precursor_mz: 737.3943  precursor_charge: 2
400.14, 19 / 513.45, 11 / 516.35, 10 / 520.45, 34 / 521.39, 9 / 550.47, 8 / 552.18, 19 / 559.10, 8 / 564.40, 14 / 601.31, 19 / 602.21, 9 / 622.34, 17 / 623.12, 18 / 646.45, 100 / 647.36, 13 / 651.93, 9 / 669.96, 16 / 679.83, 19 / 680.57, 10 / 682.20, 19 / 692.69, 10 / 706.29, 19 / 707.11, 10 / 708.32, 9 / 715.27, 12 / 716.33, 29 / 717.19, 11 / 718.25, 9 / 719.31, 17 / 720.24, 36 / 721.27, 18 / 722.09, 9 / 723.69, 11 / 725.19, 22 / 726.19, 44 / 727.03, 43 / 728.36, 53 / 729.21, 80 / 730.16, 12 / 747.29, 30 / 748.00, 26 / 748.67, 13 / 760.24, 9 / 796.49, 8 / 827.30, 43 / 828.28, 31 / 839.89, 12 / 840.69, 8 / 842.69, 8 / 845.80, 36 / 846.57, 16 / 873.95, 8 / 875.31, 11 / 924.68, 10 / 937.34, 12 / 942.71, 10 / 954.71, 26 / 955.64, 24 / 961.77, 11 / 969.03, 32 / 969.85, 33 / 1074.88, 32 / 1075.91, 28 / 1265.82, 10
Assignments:
- 520.45: y4
- 961.77: y8
- 1074.88: y9 +L
- 513.45: b4
- 954.71: b8
- 728.36: parent-H2O++
- 521.39: y4 isotope
- 1075.91: y9 isotope
Best candidate: RQDLPTQDFVVR
Probability correct: 0.90
PTMs: none
Elemental formula: C64H104N20O20
Precursor error: +0.3 ppm
Intensity explained: 15%
Cleavages seen: 3 of 11
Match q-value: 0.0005
Precursor neutral mass: 1472.774 Da
Order taken from the database: R1-D3, P5-D8, F9-R12

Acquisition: Sample source (organism): Selaginella moellendorffii. Recorded for this sample: run type: fraction series; material: green tissue; extract: native protein extract, size exclusion chromatography; fraction: SEC fraction 06. The proteins had been digested by trypsin. Data acquired on Orbitrap Fusion Lumos. Low-resolution MS/MS; allow 0.5 m/z on fragment masses.